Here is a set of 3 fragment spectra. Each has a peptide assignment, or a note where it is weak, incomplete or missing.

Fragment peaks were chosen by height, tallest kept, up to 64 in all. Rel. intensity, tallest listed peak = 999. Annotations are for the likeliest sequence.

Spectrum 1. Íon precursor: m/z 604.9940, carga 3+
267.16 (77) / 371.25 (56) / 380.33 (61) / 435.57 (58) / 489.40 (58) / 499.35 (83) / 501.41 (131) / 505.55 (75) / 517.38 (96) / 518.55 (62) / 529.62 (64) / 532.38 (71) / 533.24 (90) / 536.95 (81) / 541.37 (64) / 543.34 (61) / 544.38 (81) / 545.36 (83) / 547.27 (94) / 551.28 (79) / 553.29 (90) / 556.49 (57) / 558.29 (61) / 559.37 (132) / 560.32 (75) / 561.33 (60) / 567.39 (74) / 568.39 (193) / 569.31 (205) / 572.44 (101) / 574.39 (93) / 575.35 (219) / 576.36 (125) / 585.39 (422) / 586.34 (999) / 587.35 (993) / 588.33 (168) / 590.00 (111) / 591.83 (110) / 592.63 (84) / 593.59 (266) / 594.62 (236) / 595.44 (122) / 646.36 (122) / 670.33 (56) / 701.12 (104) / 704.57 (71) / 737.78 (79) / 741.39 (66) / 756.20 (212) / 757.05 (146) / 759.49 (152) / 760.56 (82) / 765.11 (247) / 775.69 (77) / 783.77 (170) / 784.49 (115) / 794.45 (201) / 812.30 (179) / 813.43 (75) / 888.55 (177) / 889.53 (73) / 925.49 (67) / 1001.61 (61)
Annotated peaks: [(267.16, "b2-H2O"), (380.33, "y6^2+"), (499.35, "y4-H2O"), (501.41, "y8^2+"), (517.38, "y4"), (536.95, "y9^2+"), (541.37, "b4"), (553.29, "y14^3+"), (572.44, "y10^2+"), (575.35, "b10-H2O^2+"), (646.36, "y5"), (670.33, "b5"), (701.12, "y12^2+"), (741.39, "b6"), (759.49, "y6"), (760.56, "y6 13C"), (765.11, "y13^2+"), (812.30, "b7"), (813.43, "b7 13C"), (888.55, "y7"), (889.53, "y7 13C"), (925.49, "b8"), (1001.61, "y8")]
Match: (+27.99)-QKQQEAALELEELKK
Confidence: fairly confident
Modified residues: formylation on the N-terminus; Formula: C78H133N21O28; Calculated mass: 1811.9629 Da; Protein match: Caldesmon (CALD1, Q05682); Residues: 556-570; Taxon: Homo sapiens; Precursor neutral mass: 1811.960 Da

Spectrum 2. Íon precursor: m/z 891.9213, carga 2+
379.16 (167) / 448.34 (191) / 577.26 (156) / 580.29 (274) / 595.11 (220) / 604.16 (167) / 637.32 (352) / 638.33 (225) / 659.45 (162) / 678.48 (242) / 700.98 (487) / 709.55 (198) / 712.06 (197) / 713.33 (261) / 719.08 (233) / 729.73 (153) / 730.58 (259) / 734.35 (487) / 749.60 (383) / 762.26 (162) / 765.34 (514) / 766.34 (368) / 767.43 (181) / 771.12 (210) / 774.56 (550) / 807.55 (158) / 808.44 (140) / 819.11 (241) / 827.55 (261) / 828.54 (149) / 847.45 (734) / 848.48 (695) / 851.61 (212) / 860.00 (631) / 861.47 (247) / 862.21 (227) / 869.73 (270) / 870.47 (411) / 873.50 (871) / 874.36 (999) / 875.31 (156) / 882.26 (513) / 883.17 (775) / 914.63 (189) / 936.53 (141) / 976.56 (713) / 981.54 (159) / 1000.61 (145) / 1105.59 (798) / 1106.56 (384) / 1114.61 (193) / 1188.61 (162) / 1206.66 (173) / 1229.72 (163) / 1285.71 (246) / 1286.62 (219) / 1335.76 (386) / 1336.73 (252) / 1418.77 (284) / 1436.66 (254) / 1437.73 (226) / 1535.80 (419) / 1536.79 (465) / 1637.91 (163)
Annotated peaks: [(448.34, "y4"), (678.48, "y6"), (719.08, "b11^2+"), (734.35, "b5"), (749.60, "y12^2+"), (807.55, "y7"), (819.11, "b13^2+"), (847.45, "b6"), (883.17, "precursor-H2O^2+"), (936.53, "y8"), (976.56, "b7"), (1105.59, "b8"), (1106.56, "b8 13C"), (1188.61, "b9-H2O"), (1206.66, "b9"), (1335.76, "b10"), (1336.73, "b10 13C"), (1418.77, "b11-H2O"), (1436.66, "b11"), (1437.73, "b11 13C"), (1535.80, "b12"), (1536.79, "b12 13C")]
Match: (+27.99)-QERYEIEETETVTK
Confidence: fairly confident
Modified residues: formylation on the N-terminus; Formula: C75H119N19O31; Calculated mass: 1781.8319 Da; Protein match: Caldesmon (CALD1, Q05682); Residues: 157-170; Taxon: Homo sapiens; Precursor neutral mass: 1781.828 Da

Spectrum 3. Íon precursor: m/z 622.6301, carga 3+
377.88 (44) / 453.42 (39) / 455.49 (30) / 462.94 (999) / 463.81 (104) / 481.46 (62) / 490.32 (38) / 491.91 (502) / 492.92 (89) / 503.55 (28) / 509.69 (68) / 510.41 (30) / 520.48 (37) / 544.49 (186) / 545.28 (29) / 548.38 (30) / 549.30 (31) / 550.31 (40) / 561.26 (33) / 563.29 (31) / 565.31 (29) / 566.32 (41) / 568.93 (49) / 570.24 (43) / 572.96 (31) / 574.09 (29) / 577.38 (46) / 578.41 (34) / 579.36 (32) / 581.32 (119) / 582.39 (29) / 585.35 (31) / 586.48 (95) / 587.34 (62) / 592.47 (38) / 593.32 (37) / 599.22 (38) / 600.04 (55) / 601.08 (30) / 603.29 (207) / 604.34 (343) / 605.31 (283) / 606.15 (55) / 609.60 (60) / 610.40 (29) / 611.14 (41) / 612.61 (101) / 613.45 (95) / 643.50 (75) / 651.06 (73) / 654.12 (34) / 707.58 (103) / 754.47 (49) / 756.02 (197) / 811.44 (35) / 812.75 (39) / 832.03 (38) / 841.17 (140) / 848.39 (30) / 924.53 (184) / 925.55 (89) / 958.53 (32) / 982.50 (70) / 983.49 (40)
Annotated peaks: [(566.32, "b6"), (581.32, "y5"), (582.39, "y5 13C"), (707.58, "y14^2+"), (756.02, "y15^2+"), (841.17, "y17^2+"), (848.39, "b9")]
Match: GQP(+15.99)GPP(+15.99)GPQGPP(+15.99)GIGYEGR
Confidence: doubtful
Precursor neutral mass: 1864.868 Da

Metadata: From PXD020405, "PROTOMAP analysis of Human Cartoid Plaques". The biological material was derived from Homo sapiens. Sample details: material: carotid atherosclerotic plaque tissue; clinical group: carotid atherosclerosis; method: SDS-PAGE in-gel tryptic digest, label-free LC-MS/MS; fraction: gel band 7. The proteins had been digested by trypsin. The data were collected using CID fragmentation. Fragment tolerance: 0.5 m/z.